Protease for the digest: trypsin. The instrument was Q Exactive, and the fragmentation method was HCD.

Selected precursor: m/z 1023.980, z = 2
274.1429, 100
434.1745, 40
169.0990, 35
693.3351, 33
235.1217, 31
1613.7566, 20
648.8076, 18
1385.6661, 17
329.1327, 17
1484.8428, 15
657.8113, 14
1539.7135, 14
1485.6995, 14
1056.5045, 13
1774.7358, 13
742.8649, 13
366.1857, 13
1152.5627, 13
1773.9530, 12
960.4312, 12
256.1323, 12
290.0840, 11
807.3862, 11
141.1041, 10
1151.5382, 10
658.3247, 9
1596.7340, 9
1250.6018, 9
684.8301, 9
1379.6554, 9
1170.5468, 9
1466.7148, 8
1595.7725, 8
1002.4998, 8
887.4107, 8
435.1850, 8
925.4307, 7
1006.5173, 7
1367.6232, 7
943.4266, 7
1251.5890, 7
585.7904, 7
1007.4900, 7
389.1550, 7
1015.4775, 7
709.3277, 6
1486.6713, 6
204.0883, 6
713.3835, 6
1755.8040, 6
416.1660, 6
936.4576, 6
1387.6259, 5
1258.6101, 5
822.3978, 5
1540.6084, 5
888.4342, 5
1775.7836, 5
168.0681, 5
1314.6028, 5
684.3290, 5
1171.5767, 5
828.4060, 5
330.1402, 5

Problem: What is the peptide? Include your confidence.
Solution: HPHDIIDDINSGAVEC[Carbamidomethyl]PAS
Confidence: near certain
Alternatives: none close

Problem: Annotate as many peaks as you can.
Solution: 141.1041 -> int PA-CO; 169.0990 -> int PA; 235.1217 -> b2; 256.1323 -> y3-H2O; 274.1429 -> y3; 290.0840 -> int EC[Carbamidomethyl]; 329.1327 -> int C[Carbamidomethyl]PA; 389.1550 -> int VEC[Carbamidomethyl]; 416.1660 -> y4-H2O; 434.1745 -> y4; 585.7904 -> b10^2; 648.8076 -> b12-H2O^2; 657.8113 -> b12^2; 684.3290 -> b13-H2O^2; 684.8301 -> b13-NH3^2; 693.3351 -> b13^2; 713.3835 -> b6; 742.8649 -> b14^2; 807.3862 -> b15^2; 828.4060 -> b7; 887.4107 -> b16^2; 925.4307 -> b8-H2O; 943.4266 -> b8; 1056.5045 -> b9; 1152.5627 -> b10-H2O; 1170.5468 -> b10; 1314.6028 -> b12; 1367.6232 -> b13-H2O; 1385.6661 -> b13; 1466.7148 -> b14-H2O; 1595.7725 -> b15-H2O; 1596.7340 -> b15-NH3; 1613.7566 -> b15; 1755.8040 -> b16-H2O

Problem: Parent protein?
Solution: Large ribosomal subunit protein uL11 (RPL12, P30050), residues 147 to 165.

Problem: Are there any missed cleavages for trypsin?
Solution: None.

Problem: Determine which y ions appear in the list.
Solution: y3 and y4.

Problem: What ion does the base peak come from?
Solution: The peak at m/z 274.1429 is y3: the last 3 residues (PAS), charge 1+.